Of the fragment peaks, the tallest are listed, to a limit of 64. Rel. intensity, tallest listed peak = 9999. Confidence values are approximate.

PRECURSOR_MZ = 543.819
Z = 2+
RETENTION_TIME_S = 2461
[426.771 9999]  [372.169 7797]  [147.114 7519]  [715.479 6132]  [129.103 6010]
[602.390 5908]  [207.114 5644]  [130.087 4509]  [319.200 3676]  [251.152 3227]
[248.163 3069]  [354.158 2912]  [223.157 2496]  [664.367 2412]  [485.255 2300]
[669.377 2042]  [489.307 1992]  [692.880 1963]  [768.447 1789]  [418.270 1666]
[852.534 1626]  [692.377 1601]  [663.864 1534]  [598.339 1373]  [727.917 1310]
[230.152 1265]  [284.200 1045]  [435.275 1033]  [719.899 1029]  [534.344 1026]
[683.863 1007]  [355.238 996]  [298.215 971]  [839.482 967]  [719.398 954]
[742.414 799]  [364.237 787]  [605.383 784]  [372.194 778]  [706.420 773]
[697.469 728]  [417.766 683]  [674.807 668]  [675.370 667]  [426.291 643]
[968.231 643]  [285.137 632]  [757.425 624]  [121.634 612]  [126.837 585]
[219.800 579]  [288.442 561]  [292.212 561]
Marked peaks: y1 +K = 147.114 | y2 +T = 248.163 | y3 +A = 319.200 | y4 +V = 418.270 | y5 +A = 489.307 | y6 +L = 602.390 | y7 +L = 715.479 | y8 +H = 852.534 | y8²⁺ = 426.771 | b3 +SFH = 372.169 | b4 +L = 485.255 | b5 +L = 598.339 | b6 +A = 669.377 | b7 +V = 768.447 | b8 +A = 839.482 | y1-H2O = 129.103 | y1-NH3 = 130.087 | y2-H2O = 230.152 | y7-H2O = 697.469 | y8-H2O²⁺ = 417.766 | b3-H2O = 354.158 | a2 = 207.114 | internal-HL-CO = 223.157 | internal-HL = 251.152 | internal-LAV = 284.200 | internal-FH = 285.137 | internal-LLA = 298.215 | internal-LAVA = 355.238 | internal-HLL = 364.237 | internal-HLLA = 435.275
Proposed peptides:
- SFHLLAVATK, 0.99
Formula: C51H83N13O13; Calculated monoisotopic mass: 1085.6233 Da; Explained intensity: 80%; Bonds covered: 8 of 9; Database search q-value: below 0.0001; Taxon: Trichoplusia ni; Residues whose order the peaks leave open: S1-F2

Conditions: Sample: Trichoplusia ni. Recorded for this sample: strain: High Five cells; material: purified recombinant human UBR4/KCMF1/CALM1 complex with copurified insect proteins; extract: HisTrap affinity and size-exclusion purification. The proteins were cleaved with trypsin. Acquisition details: instrument Orbitrap Exploris 480, fragmentation HCD.